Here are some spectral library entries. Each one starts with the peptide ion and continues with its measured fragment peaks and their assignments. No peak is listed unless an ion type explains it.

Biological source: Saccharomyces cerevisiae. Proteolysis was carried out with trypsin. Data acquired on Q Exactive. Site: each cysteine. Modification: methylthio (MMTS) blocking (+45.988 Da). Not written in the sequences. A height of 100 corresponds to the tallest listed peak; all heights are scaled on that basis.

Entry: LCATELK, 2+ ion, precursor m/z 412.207
74.060 4 imm T
84.045 8 imm E-H2O
84.081 11 imm K-NH3
86.097 100 imm L/I
102.055 3 imm E
129.102 16 y1-H2O
130.086 5 y1-NH3
147.113 12 y1
235.093 18 a2
260.196 15 y2
263.087 4 b2
284.124 6 int. ATE-H2O
302.134 5 int. ATE
371.226 3 y3-H2O
389.240 3 y3
451.130 3 int. CATE
490.286 5 y4
543.312 2 y5-H2O
561.323 16 y5
710.316 13 y6
Est. probability: 99%